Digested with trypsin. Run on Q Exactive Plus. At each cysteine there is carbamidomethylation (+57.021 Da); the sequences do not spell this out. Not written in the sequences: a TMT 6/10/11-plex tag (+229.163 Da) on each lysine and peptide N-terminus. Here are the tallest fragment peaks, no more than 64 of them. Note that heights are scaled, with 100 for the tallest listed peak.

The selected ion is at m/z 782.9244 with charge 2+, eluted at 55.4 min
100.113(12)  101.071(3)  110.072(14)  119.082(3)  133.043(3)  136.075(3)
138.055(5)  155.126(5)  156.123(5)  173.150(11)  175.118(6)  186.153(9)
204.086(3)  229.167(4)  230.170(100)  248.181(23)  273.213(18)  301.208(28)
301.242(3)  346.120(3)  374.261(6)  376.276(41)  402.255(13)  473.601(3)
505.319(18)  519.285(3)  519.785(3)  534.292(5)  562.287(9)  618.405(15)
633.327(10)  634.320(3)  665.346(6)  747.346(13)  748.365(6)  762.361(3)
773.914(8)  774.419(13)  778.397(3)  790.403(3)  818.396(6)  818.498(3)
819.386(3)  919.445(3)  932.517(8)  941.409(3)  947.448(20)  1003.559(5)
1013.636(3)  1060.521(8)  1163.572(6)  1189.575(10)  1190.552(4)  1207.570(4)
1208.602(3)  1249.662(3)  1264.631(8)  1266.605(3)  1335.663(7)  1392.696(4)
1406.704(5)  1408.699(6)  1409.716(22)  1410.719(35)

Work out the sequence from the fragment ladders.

Neutral precursor mass: 1563.834 Da, from m/z 782.9244 at charge 2+.

The y-ion series, read from the C-terminus, with a start of 19.018 (water plus a proton):
y1 376.276: +357.258 = K(+229.16)
y2 505.319: +129.043 = E
y3 618.405: +113.086 = L/I
y? 932.517: +314.112 = unidentified residues
y? 1003.559: +71.042 = A
y? 1163.572: +160.013 = C(+57.02)
y? 1264.631: +101.059 = T
Beyond the last y ion, up to the whole peptide (MH+): 300.21 = A with the terminal +229.16

Stepping through the b ions from the N-terminus, beginning from a proton (1.007):
b1 301.208: +300.201 = A with the terminal +229.16
b2 402.255: +101.047 = T
b3 562.287: +160.032 = C(+57.02)
b4 633.327: +71.040 = A
b6 818.396: +185.069 = a gap that may be A + N, or G + Q (this step gives no order)
b7 947.448: +129.052 = E
b8 1060.521: +113.073 = L/I
b9 1189.575: +129.054 = E
The gap from the last b ion to the whole peptide (MH+, less water) is 357.26, which corresponds to K(+229.16)

These steps get as far as ATCA(185.069 Da)ELEK, leaving the gaps open. Leu and Ile weigh the same, so both are written L.

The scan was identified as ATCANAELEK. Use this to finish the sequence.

185.069: NA, 185.080 by calculation
Whole peptide: calculated 1563.833 Da, measured 1563.834.

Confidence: almost certain, 99%
Peak assignments:
* 376.276 = y1
* 505.319 = y2
* 618.405 = y3
* 932.517 = y6
* 1003.559 = y7
* 1163.572 = y8
* 1264.631 = y9
* 301.208 = b1
* 402.255 = b2
* 562.287 = b3
* 633.327 = b4
* 818.396 = b6
* 947.448 = b7
* 1060.521 = b8
* 1189.575 = b9
* 273.213 = a1
* 374.261 = a2
* 534.292 = a3
* 790.403 = a6
* 919.445 = a7
* 773.914 = precursor-H2O^2
* 774.419 = precursor-NH3^2
* 346.120 = internal-CAN
* 133.043 = imm C(cam)
* 230.170 = tag ion